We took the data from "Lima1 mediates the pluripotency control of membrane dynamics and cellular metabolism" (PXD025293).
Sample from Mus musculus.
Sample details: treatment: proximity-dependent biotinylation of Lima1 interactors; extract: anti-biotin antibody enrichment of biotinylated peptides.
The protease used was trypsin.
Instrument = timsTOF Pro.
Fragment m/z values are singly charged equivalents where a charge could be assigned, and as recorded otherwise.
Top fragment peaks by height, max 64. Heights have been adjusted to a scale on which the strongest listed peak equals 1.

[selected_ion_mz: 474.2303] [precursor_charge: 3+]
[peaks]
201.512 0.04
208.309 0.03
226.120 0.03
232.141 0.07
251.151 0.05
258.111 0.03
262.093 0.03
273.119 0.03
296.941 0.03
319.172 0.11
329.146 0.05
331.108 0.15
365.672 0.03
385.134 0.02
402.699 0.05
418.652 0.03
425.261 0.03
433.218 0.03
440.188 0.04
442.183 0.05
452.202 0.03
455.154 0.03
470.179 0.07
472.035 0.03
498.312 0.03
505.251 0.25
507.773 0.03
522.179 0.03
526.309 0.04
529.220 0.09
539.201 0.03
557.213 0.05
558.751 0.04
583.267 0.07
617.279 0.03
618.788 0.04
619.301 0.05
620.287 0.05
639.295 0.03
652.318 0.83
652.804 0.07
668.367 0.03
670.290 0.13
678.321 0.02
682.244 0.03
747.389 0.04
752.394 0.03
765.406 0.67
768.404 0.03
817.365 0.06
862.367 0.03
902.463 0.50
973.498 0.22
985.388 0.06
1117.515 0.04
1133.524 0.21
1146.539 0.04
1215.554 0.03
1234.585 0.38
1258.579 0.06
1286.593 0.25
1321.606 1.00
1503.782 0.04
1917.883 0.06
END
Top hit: VSTC[Carbamidomethyl]AHLFWSGR (prob. 99%)
Calculated mass: 1419.6718 Da | Mass error: -1.9 ppm | Matched intensity: 65% | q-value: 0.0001 | Source protein: Vacuolar protein sorting-associated protein 35 (Vps35, Q9EQH3) | Residues: 670-681 | Termini: one end was not made by the enzyme | Residues the ladder does not order: G11-R12
Ion assignments: [(232.141, "y2"), (319.172, "y3"), (505.251, "y4"), (652.318, "y5"), (765.406, "y6"), (902.463, "y7"), (973.498, "y8"), (1133.524, "y9"), (1234.585, "y10"), (1321.606, "y11"), (747.389, "y6-H2O"), (558.751, "y9-NH3++"), (251.151, "HL internal"), (470.179, "TC[Carbamidomethyl]AH internal")]